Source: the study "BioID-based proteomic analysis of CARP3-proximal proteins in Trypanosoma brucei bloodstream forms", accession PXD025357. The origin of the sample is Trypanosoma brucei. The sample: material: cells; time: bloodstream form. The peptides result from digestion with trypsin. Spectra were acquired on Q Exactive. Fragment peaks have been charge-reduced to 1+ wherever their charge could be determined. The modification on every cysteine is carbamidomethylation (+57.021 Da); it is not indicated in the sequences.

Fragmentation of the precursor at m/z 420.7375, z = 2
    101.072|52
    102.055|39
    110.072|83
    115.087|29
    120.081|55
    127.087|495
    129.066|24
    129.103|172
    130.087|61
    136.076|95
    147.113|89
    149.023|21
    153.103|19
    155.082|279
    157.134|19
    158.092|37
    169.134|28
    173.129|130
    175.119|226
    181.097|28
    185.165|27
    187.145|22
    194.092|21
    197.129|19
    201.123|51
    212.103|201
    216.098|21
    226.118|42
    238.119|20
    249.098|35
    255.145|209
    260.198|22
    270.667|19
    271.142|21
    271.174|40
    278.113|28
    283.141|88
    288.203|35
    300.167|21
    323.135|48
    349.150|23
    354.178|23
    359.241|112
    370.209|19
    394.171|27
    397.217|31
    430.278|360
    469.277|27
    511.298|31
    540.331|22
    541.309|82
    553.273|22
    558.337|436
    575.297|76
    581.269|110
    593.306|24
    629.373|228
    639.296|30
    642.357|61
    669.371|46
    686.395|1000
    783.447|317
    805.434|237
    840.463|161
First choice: GPGAQAALR
P(correct): 99%
Modifications: none
Chemical formula: C35H61N13O11
From protein: Small ribosomal subunit protein uS11 (RPS14, P19800)
Taxon: Trypanosoma brucei
Cleavage: one end was not made by the enzyme
Matched peaks: {"175.119": "y1", "288.203": "y2", "359.241": "y3", "430.278": "y4", "558.337": "y5", "629.373": "y6", "686.395": "y7", "783.447": "y8", "155.082": "b2", "212.103": "b3", "283.141": "b4", "553.273": "b7", "158.092": "y1-NH3", "271.174": "y2-NH3", "541.309": "y5-NH3", "669.371": "y7-NH3", "194.092": "b3-H2O", "394.171": "b5-NH3", "127.087": "a2", "255.145": "a4", "129.066": "internal-GA", "226.118": "internal-PGA", "271.142": "internal-AQA", "354.178": "internal-PGAQ", "101.072": "imm(Q)"}